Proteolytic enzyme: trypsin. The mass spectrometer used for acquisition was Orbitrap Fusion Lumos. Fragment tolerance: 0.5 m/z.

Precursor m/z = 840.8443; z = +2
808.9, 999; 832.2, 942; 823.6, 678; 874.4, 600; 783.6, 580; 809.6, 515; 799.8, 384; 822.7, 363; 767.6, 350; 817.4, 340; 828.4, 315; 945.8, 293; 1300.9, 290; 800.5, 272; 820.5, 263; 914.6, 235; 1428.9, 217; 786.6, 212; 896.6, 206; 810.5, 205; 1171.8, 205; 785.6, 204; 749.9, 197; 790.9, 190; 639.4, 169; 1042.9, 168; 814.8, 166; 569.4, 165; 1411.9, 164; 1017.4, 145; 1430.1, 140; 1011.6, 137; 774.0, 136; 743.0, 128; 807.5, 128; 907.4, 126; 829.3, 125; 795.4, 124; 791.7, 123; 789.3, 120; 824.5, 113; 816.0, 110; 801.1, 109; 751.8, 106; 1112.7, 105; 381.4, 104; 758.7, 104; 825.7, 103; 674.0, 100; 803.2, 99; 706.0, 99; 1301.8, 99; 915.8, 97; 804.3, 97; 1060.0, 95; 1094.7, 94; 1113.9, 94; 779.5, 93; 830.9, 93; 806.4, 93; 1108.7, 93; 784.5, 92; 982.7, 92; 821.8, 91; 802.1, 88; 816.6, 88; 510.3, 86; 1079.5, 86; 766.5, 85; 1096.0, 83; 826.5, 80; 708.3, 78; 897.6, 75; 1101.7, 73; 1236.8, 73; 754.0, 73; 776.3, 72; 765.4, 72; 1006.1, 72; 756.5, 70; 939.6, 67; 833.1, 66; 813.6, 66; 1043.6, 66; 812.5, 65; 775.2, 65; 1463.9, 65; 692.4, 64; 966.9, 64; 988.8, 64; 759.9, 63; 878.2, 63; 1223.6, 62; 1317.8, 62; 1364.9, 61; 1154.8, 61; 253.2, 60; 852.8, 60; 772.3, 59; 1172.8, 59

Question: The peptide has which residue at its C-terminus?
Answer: K (lysine).

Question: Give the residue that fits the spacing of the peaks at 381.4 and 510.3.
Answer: The difference is 128.9, which corresponds to glutamate (E), residue mass 129.0.

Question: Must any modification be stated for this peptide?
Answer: Yes, modified as follows: oxidation on M12.

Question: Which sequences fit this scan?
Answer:
- DHQEEQESEGFM[Oxidation]AK | 99%

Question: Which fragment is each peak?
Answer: 832.2 (precursor-H2O^2); 783.6 (y13^2); 767.6 (b6); 1300.9 (y11); 914.6 (y8); 1428.9 (y12); 896.6 (b7); 1171.8 (y10); 785.6 (y7); 639.4 (b5); 1042.9 (y9); 569.4 (y5); 1411.9 (y12-NH3); 1430.1 (y12 13C); 1112.7 (b9); 381.4 (b3); 1301.8 (y11 13C); 915.8 (y8 13C); 1094.7 (b9-H2O); 510.3 (b4); 1463.9 (b12); 1154.8 (y10-NH3); 253.2 (b2); 1172.8 (y10 13C)